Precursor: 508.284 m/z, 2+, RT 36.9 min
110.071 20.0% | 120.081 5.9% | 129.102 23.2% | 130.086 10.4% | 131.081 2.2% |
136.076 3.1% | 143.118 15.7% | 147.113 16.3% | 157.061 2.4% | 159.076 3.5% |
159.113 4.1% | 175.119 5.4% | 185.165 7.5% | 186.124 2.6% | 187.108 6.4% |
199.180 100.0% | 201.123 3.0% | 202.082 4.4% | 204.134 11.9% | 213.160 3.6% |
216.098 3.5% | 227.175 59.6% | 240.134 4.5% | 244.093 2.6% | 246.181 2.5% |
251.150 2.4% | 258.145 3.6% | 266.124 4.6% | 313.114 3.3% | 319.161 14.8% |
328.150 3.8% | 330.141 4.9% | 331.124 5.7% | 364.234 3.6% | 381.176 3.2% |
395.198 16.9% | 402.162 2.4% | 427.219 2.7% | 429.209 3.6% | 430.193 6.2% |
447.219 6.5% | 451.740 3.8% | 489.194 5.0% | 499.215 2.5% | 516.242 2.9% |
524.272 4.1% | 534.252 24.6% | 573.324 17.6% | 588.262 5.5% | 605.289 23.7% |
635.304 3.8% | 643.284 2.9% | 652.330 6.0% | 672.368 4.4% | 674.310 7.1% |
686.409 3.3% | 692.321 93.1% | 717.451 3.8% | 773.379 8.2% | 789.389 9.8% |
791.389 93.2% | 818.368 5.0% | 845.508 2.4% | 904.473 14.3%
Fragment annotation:
147.11  y1 +K
524.27  y4 +FTE
652.33  y5 +Q
789.39  y6 +H
395.20  y6²⁺
451.74  y7²⁺ +L
227.18  b2 +LL
364.23  b3 +H
129.10  y1-H2O
130.09  y1-NH3
258.15  y2-H2O
635.30  y5-NH3
199.18  a2
110.07  immonium H
120.08  immonium F
Best hit: LLHQFTEK
Posterior probability: 0.98
Modifications: none
Monoisotopic mass: 1014.5498 Da
Matched intensity: 38%
Bonds covered: 5 of 7
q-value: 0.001
Source protein: Ras-related protein Rab-14 (RAB14, Q3ZBG1)
Residues: 27-34
Measured neutral mass: 1014.553 Da
Order taken from the database: F5-E7

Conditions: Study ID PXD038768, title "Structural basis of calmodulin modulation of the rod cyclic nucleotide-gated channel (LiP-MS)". The sample was sourced from Bos taurus. Recorded for this sample: material: rod outer segment membranes. enzyme=trypsin. The peptide ions were fragmented by HCD; the mass spectrometer was Orbitrap Exploris 480.